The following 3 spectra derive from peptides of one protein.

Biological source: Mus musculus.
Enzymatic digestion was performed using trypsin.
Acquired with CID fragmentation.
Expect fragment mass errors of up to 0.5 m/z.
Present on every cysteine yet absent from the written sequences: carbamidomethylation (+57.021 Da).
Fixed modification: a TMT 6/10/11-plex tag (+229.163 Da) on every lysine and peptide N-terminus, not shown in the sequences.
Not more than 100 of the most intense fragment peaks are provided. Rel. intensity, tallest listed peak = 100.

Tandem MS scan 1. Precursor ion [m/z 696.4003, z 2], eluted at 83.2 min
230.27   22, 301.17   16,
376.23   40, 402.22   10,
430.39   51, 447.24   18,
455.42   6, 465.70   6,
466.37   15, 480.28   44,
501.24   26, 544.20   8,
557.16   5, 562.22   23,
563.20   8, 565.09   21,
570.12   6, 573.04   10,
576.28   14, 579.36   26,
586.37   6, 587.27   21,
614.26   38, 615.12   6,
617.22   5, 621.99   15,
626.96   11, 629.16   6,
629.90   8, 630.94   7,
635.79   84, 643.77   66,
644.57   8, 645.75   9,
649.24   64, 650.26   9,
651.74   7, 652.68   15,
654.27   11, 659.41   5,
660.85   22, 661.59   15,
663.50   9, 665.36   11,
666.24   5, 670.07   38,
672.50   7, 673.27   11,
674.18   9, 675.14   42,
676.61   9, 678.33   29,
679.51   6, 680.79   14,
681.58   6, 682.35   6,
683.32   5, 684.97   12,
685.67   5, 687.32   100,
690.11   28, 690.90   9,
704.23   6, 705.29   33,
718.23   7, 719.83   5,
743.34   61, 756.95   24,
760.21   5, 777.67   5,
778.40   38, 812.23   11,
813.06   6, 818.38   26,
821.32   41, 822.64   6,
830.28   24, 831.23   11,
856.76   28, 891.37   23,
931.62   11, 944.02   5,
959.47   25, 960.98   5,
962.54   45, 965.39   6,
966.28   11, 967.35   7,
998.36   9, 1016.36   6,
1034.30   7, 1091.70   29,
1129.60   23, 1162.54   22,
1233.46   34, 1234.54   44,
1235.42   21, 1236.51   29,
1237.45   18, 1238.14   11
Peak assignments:
ion	m/z
y1+	376.23
y2+	562.22
y3+	649.24
y4+	778.40
y5+	891.37
y6+	962.54
y7+	1091.70
b1+	301.17
b2+	430.39
b3+	501.24
b4+	614.26
b5+	743.34
b6+	830.28
b7+	1016.36
a2+	402.22
a4+	586.37
precursor-H2O++	687.32
y2+ 13C	563.20
b4+ 13C	615.12
y3+ 13C	650.26
b6+ 13C	831.23
Ranked matches:
* AEALESWK, 99%

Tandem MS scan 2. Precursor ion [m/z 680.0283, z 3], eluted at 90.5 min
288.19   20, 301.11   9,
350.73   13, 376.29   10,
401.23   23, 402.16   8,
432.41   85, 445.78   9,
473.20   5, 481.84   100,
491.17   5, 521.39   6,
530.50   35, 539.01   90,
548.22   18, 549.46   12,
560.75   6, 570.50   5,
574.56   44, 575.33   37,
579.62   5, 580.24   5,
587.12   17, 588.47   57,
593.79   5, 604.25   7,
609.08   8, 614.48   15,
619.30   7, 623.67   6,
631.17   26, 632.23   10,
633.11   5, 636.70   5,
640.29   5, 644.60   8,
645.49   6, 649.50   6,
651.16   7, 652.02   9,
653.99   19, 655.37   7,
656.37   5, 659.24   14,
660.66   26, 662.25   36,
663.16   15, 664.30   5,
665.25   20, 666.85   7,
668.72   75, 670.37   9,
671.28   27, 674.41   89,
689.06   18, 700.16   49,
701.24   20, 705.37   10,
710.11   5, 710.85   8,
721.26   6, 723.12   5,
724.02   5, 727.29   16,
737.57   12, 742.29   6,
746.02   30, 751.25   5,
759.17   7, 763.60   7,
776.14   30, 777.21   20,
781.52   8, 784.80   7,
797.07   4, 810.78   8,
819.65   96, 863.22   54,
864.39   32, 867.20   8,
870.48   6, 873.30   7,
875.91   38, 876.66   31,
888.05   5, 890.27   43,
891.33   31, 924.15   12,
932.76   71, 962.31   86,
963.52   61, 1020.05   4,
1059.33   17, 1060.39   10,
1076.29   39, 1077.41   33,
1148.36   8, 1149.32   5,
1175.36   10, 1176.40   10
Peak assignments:
ion	m/z
y3+	401.23
y4+	548.22
y5+	662.25
y6+	776.14
y7+	890.27
y7++	445.78
y8+	1076.29
y8++	539.01
y9+	1175.36
y9++	588.47
b3+	587.12
b4+	700.16
b5+	863.22
b6+	962.31
b7+	1148.36
b7++	574.56
b10++	746.02
b11++	819.65
b12++	875.91
b13++	932.76
y6-NH3+	759.17
y7-NH3+	873.30
y8-NH3+	1059.33
y3+ 13C	402.16
y5+ 13C	663.16
b4+ 13C	701.24
b5+ 13C	864.39
y7+ 13C	891.33
y8-NH3+ 13C	1060.39
y8+ 13C	1077.41
b7+ 13C	1149.32
Ranked matches:
* DNQLYVWNNNFILR, 99%

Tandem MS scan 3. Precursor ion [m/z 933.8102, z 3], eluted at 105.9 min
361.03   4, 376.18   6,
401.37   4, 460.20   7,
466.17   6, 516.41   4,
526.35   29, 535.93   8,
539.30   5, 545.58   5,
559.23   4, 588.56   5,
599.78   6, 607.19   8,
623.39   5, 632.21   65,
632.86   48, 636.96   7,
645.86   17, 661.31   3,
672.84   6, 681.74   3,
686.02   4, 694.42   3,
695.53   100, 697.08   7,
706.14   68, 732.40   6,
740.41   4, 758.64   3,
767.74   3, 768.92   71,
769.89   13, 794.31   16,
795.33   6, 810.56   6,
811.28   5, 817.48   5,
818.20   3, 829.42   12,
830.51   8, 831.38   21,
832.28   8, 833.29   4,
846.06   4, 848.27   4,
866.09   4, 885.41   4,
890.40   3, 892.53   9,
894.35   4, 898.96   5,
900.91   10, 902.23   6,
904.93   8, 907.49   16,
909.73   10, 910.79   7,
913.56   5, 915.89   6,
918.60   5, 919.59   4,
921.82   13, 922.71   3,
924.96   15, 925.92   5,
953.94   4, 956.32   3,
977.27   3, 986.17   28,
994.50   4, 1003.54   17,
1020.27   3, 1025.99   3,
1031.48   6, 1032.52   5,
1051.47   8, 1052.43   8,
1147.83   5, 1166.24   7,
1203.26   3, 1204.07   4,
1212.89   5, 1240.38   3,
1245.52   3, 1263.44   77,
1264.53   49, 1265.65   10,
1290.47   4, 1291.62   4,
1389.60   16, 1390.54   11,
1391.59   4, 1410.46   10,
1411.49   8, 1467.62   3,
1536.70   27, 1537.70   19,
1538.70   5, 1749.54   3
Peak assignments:
ion	m/z
y1+	376.18
y2+	539.30
y5+	794.31
y7+	1051.47
y7++	526.35
y9+	1263.44
y9++	632.21
y10+	1410.46
y10++	706.14
b4+	732.40
b5+	831.38
b7+	1031.48
b10+	1290.47
b10++	645.86
b11+	1389.60
b11++	695.53
b12+	1536.70
b12++	768.92
b13++	817.48
b16++	1003.54
y9-H2O+	1245.52
y5+ 13C	795.33
b5+ 13C	832.28
b7+ 13C	1032.52
y9+ 13C	1264.53
b10+ 13C	1291.62
b11+ 13C	1390.54
y10+ 13C	1411.49
b12+ 13C	1537.70
Ranked matches:
* TQCIVVTGSDVFPDPCPGTYK, 99%

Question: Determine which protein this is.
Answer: Adhesion G protein-coupled receptor L2 (Adgrl2, Q8JZZ7).

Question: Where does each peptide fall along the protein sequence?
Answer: TQCIVVTGSDVFPDPCPGTYK (101-121), DNQLYVWNNNFILR (378-391), AEALESWK (623-630).

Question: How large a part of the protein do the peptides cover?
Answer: 3% coverage, from 43 of 1487 residues.